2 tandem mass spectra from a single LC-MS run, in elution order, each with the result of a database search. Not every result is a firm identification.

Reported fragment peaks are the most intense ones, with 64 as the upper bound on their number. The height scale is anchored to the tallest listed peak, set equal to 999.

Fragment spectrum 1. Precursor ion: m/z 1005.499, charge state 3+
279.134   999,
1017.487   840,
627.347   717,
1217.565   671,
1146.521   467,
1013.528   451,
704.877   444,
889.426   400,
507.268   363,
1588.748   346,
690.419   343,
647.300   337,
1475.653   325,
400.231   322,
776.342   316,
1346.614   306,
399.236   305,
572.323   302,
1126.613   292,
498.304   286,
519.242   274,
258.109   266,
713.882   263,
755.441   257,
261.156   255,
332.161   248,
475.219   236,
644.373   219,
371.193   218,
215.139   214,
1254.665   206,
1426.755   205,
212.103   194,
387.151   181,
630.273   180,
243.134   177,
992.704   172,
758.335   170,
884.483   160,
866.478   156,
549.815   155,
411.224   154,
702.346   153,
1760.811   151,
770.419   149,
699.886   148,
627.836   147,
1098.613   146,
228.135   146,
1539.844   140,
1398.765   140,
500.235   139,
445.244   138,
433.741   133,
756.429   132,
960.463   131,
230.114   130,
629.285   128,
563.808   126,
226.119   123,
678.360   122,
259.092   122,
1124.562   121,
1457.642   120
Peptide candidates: {"RLELEKEELQ(deam)AALEEAEAALEQEENK isolated at M+1": "65%", "RLELEKEELQAALEEAEAALEQEENK isolated at M+2": "20%", "none of these": "15%"}
A deamidated peptide is hard to tell from a heavier isotope of the unmodified one.
Precursor neutral mass: 3013.475 Da (M+1 peak)
What each peak is for the first candidate: 261.156: y2 +NK, 519.242: y4 +EE, 647.300: y5 +Q, 776.342: y6 +E, 889.426: y7 +L, 960.463: y8 +A, 399.236: b3 +RLE, 629.285: y5-H2O, 630.273: y5-NH3, 758.335: y6-H2O

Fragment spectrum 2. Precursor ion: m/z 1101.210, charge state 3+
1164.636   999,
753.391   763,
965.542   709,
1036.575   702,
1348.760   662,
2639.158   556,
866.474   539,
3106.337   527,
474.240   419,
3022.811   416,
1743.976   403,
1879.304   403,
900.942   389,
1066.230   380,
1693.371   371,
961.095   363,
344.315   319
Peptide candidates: {"MTQIMFETFSC(cam)PAM(ox)YVAIQAVLSLYASGR": "55%", "MTQIM(ox)FETFSC(cam)PAMYVAIQAVLSLYASGR": "25%", "MTQIMFETFSC(cam)P(ox)AMYVAIQAVLSLYASGR": "5%", "none of these": "15%"}
Too few site-determining ions to place the modification firmly.
Precursor neutral mass: 3300.608 Da
What each peak is for the first candidate: 753.391: y7, 866.474: y8 +L, 965.542: y9 +V, 1036.575: y10 +A, 1164.636: y11 +Q, 1348.760: y13 +AI, 474.240: b4

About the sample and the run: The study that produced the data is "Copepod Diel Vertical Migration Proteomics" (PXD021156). Sample conditions: organism: Pleuromamma xiphias; material: whole body (single copepod); setting: open ocean, subtropical Atlantic, plankton tow. The digest was prepared with trypsin. Setup: Q Exactive, HCD.